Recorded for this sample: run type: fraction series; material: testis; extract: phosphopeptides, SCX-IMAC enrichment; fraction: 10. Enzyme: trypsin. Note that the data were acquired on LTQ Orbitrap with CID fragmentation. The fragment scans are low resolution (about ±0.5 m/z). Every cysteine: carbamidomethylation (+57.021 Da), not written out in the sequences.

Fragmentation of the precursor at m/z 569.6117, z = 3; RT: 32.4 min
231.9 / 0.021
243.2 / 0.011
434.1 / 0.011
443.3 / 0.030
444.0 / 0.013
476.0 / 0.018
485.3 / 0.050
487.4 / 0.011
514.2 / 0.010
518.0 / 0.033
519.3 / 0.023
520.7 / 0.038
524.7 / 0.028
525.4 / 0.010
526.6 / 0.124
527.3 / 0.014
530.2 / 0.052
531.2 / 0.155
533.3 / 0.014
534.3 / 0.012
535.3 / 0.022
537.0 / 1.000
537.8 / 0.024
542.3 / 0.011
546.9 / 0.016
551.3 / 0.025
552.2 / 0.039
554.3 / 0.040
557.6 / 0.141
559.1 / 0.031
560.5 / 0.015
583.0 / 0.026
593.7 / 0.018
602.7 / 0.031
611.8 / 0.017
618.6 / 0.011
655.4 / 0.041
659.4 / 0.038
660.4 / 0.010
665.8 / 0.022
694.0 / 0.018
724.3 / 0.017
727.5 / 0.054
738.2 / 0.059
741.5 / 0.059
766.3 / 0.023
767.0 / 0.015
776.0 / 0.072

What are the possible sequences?
RVTNAIS(ph)PESSPGVGR (98%)

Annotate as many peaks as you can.
537.0  p-H3PO4+++
526.6  y10++
776.0  y15++
485.3  y5
655.4  b6
554.3  y6-H2O
659.4  y7
524.7  b9++
519.3  b10-H3PO4++
660.4  y7 isotope

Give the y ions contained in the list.
y5, y7, y10 and y15.